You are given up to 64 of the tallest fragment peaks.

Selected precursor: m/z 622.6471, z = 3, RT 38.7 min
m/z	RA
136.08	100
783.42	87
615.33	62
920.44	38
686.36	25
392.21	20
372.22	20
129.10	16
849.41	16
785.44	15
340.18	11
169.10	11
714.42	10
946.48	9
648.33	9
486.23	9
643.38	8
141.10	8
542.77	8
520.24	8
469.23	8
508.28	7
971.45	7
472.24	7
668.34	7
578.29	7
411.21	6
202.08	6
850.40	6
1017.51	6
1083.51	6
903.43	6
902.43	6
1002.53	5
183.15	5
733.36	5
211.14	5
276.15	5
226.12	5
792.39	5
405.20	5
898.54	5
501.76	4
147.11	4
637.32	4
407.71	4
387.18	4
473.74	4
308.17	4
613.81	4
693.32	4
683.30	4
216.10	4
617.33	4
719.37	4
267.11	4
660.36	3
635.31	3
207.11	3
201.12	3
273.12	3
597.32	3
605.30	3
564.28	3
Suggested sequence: SNAKPSTYAYPAPLEEK
Posterior probability: 99%
Modified residues: none
Chemical formula: C84H128N20O28
Monoisotopic mass: 1864.9207 Da
Backbone bonds with an ion: 10 of 16
Protein's organism: Nasonia vitripennis
Assigned peaks: [(136.08, "imm(Y)"), (783.42, "y7"), (615.33, "y5"), (920.44, "b9"), (392.21, "y7^2"), (129.10, "y1-H2O"), (849.41, "b8"), (340.18, "int. PLE"), (169.10, "int. PA"), (946.48, "y8"), (141.10, "int. PA-CO"), (520.24, "int. PSTYA"), (469.23, "int. PLEE"), (508.28, "int. PAPLE"), (668.34, "b7-H2O"), (202.08, "b2"), (1083.51, "b10"), (903.43, "b9-NH3"), (902.43, "b9-H2O"), (183.15, "int. PL-CO"), (733.36, "y13^2"), (211.14, "int. PL"), (276.15, "y2"), (405.20, "y3"), (147.11, "y1"), (637.32, "int. PAPLEE"), (387.18, "y3-H2O"), (473.74, "y8^2"), (308.17, "y5^2"), (683.30, "int. PSTYAY"), (273.12, "b3"), (597.32, "y5-H2O")]

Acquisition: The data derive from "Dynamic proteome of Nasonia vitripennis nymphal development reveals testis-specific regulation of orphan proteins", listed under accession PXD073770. Origin (species): Nasonia vitripennis. The proteins underwent trypsin digestion. Instrument = Q Exactive HF.